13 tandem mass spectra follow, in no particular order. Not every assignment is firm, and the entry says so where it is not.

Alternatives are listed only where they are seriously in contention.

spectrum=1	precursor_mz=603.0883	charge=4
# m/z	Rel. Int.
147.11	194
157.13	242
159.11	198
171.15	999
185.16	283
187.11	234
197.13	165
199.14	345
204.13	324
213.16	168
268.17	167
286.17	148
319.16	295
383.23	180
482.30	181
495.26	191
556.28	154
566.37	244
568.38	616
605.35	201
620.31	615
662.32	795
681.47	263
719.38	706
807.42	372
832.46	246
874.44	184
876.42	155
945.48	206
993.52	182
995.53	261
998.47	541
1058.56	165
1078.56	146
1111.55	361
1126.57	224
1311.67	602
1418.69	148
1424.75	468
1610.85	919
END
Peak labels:
147.11: y1
495.26: y5
568.38: b6
681.47: b7
719.38: y7-H2O
874.44: y8
945.48: y9
1058.56: y10
Peptide call: K(+14.02)GLIAAIC(+57.02)AGPTALLAHEIGFGSK (very weak)

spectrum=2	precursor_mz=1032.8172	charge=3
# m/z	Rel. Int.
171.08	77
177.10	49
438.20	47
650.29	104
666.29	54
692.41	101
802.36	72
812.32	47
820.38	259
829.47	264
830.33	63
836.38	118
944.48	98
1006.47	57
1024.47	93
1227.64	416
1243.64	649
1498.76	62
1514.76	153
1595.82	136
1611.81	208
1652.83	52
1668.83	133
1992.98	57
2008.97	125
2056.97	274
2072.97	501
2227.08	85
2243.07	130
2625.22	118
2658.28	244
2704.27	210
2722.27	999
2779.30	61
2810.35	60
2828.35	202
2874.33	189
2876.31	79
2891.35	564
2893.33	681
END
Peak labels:
171.08: P(+15.99)G internal
177.10: a2
438.20: P(+15.99)GPP(+15.99)G internal
692.41: y6
829.47: y7
1006.47: b11-H2O
1024.47: b11
1243.64: y11
1514.76: y14
1611.81: y15
1668.83: y16
2008.97: y20-CH4SO
2072.97: y20
2243.07: y22
2625.22: y26
2658.28: y27-CH4SO
2704.27: y27-H2O
2722.27: y27
2779.30: y28
2828.35: y29-CH4SO
2874.33: y29-H2O
Peptide call: GFP(+15.99)GPP(+15.99)GPDGLP(+15.99)GSM(+15.99)GPP(+15.99)GTP(+15.99)SVDHGFLVTR (very weak)

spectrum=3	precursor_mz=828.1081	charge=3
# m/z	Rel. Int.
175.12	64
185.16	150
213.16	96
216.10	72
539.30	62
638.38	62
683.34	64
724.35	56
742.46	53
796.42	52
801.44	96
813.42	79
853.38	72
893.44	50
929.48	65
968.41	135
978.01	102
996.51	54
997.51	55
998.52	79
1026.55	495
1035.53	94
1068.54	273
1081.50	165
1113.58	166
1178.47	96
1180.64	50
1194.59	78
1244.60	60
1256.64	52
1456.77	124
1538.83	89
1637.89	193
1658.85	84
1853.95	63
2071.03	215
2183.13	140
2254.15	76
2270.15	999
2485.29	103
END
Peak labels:
175.12: y1
185.16: a2
213.16: b2
539.30: y4
638.38: y5
801.44: y6
813.42: y13++
929.48: y7
978.01: y16++
1026.55: y8
1035.53: y17++
1113.58: y9
1256.64: b11
1456.77: b13
1853.95: y15
2183.13: y18
2270.15: y19
Peptide call: VLSLDTLDRDQLSPQYVHNLR (very strong)
Calculated monoisotopic mass: 2481.2976 Da
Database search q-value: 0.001

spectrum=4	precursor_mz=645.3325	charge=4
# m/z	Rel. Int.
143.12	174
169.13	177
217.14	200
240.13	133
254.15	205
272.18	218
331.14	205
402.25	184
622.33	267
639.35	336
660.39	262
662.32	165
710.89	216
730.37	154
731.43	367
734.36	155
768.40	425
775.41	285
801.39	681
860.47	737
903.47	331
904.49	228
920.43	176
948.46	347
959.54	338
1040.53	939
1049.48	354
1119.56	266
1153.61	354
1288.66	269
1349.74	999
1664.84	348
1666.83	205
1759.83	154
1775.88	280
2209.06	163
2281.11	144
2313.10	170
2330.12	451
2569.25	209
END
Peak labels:
254.15: b2-NH3
402.25: y4
622.33: b6-NH3
639.35: b6
710.89: y13++
768.40: y14++
775.41: y7
903.47: y8
1040.53: y9
1153.61: y10
1349.74: y12
1664.84: y15
1775.88: y16-NH3
Peptide call: QK(+14.02)PDGVFQEDAPVIHQEMIGGLR (very weak); alternatively QKPD(+14.02)GVFQEDAPVIHQEMIGGLR (very weak)
The doubt is over which residue is modified.

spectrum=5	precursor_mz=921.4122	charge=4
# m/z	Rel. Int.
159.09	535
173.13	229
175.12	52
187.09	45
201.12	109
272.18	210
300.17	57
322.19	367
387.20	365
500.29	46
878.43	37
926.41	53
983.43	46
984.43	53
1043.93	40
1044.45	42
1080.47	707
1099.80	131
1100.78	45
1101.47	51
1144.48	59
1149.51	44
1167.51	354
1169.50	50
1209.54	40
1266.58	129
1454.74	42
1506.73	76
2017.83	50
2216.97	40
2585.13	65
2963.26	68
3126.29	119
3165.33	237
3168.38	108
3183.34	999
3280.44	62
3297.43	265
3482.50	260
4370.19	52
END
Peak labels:
159.09: imm W
173.13: a2
175.12: y1
201.12: b2
272.18: LW-CO internal
300.17: LW internal
322.19: y2
387.20: b3
500.29: b4
926.41: y7
983.43: y8
984.43: y8 isotope
1043.93: y20-H2O++
1080.47: y9
1149.51: y10-H2O
1167.51: y10
1266.58: y11
2585.13: b25-H2O
2963.26: y28
3165.33: y30-H2O
3183.34: y30
3482.50: y32
Peptide call: SLWIGYSFLMHTAAGDEGGGQSLVSPGSC(+57.02)LEDFR + a calcium ion in place of two protons (+37.947 Da) (site open) (weak)

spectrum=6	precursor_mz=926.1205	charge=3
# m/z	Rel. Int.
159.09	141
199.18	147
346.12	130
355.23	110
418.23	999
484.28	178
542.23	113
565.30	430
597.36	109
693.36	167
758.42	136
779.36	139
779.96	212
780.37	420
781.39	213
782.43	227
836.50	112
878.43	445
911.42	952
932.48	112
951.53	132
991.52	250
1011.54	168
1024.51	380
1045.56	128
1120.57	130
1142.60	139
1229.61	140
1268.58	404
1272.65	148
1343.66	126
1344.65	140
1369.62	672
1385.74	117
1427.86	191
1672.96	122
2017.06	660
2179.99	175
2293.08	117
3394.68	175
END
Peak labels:
199.18: a2
355.23: b3
418.23: y4
484.28: b4
565.30: y5
597.36: b5
693.36: y6
911.42: y8
1011.54: b9
1024.51: y9
1272.65: b11
1385.74: b12
2179.99: y19
2293.08: y20
Peptide call: LLQELNATQFNITDEIMSQFPSSK and a sodium ion in place of a proton (+21.982 Da), position not fixed by the fragments (strong)

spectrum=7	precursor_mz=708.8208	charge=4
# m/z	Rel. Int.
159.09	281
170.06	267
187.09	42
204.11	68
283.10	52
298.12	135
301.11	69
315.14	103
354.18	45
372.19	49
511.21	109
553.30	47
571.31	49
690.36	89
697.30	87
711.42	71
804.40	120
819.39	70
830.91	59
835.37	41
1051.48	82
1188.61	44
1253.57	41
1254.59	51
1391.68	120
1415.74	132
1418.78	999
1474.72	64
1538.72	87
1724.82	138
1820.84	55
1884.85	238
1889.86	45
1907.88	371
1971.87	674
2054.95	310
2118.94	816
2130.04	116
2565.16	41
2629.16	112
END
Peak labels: nothing assigned
Peptide call: no reliable match

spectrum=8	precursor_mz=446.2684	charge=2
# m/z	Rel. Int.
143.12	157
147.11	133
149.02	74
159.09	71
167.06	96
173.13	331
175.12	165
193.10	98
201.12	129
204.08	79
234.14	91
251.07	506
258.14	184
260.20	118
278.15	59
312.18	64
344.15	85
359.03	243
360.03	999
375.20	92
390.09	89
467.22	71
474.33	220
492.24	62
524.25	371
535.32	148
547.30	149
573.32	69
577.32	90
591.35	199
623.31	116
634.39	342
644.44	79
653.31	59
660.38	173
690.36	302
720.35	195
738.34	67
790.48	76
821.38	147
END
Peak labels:
147.11: y1
258.14: b2
260.20: y2
535.32: y4
634.39: y5
790.48: y6
Peptide call: TK(+27.99)VFQLK (weak)

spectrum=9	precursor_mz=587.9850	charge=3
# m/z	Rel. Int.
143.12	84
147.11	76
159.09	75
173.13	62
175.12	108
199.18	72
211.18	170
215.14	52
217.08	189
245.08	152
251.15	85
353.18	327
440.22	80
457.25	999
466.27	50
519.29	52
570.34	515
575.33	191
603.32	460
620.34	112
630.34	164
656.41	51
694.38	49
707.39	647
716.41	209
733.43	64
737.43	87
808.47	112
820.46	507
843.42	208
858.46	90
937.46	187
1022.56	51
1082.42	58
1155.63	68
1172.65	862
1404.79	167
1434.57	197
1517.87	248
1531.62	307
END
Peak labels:
147.11: y1
217.08: a2
245.08: b2
519.29: y4
603.32: y5-NH3
620.34: y5
694.38: y12-NH3++
716.41: y6-NH3
733.43: y6
820.46: y7
843.42: b7
1404.79: y12
1517.87: y13
Peptide call: DELTK(+14.02)NQVSLTC(+57.02)LVK (strong)
Calculated monoisotopic mass: 1760.9342 Da
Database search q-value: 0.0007

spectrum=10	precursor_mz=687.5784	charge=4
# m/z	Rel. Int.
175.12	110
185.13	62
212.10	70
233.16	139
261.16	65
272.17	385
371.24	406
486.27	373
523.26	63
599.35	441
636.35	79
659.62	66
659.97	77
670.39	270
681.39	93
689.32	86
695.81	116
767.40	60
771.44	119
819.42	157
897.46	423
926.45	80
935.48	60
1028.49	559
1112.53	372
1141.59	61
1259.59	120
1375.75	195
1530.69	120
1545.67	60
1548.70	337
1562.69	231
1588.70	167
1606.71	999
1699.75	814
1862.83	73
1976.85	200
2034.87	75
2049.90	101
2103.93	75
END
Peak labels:
175.12: y1
185.13: AL internal
212.10: PGG internal
233.16: LF-CO internal
261.16: LF internal
272.17: y2
371.24: y3
486.27: y4
523.26: b5
599.35: y5
636.35: b6
670.39: y6
771.44: y7
897.46: b8
1028.49: b9
1141.59: b10
1588.70: y15-H2O
1606.71: y15
1699.75: b16
1862.83: b17
1976.85: b18
Peptide call: GTNHLLFNMLPGGPPDYNTALDVPR plus a calcium ion in place of two protons (+37.947 Da), site not determined (strong)

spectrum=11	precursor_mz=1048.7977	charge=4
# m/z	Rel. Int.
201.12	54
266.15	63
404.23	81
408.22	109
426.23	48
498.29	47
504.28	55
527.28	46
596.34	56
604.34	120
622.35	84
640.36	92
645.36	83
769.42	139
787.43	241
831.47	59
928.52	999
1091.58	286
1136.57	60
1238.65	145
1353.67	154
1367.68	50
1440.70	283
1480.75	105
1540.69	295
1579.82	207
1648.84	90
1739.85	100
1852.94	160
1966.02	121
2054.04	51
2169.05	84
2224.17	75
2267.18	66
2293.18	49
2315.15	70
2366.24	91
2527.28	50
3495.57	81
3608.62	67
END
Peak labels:
201.12: VT internal
404.23: y3
408.22: b5-H2O
426.23: b5
498.29: PSVTL internal
527.28: b6
604.34: y5
622.35: b7-H2O
640.36: b7
645.36: PSVTLF internal
769.42: b8-H2O
787.43: b8
831.47: y8
928.52: y9
1091.58: y10
1238.65: y11
1353.67: y12
1440.70: y13
2267.18: b22
2366.24: b23
Peptide call: AAPSVTLFPPSSEELQANK(+14.02)ATLVC(+57.02)LISDFYPGAVTVAWK (very weak); alternatively AAPSVTLFPPSSE(+14.02)ELQANKATLVC(+57.02)LISDFYPGAVTVAWK (very weak); alternatively AAPSVTLFPPSSEE(+14.02)LQANKATLVC(+57.02)LISDFYPGAVTVAWK (very weak)
The doubt is over which residue is modified.

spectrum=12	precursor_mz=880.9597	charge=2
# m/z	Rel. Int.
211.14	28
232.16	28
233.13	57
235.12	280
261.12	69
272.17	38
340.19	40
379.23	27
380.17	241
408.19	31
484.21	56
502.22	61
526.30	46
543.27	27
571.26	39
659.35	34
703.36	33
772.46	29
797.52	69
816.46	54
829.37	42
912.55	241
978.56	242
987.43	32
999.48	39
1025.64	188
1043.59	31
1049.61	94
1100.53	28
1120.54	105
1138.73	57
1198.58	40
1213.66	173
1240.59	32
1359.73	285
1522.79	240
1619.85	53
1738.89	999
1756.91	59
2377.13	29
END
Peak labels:
211.14: b2
340.19: b3
659.35: y12-NH3++
703.36: y7
816.46: y8
1043.59: y10
Peptide call: (+26.02)-IAESYQNILAAIEGSR (weak)

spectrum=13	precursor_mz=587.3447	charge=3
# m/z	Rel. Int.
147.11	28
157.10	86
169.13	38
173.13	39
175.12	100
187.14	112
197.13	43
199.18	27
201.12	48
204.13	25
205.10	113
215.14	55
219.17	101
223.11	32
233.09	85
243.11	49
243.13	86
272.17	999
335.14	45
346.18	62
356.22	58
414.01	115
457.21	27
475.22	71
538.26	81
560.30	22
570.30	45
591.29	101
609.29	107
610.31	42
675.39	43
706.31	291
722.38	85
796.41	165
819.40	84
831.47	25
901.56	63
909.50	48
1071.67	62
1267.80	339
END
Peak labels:
147.11: y1
204.13: y2
223.11: a2
233.09: b2-H2O
346.18: b3-H2O
475.22: b4-H2O
901.56: y8
1071.67: y10
1267.80: y12
Peptide call: YSLEPVAVELK(+14.02)SLLGK (very weak); alternatively YSLEPVAVE(+14.02)LKSLLGK (very weak)
The doubt is over which residue is modified.

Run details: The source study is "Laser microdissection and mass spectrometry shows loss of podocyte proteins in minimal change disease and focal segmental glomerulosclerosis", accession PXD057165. Organism of origin: Homo sapiens. Sample details: material: kidney glomeruli (laser-microdissected, FFPE biopsy); clinical group: membranous nephropathy. Digestion protease: trypsin. The instrument used was Q Exactive.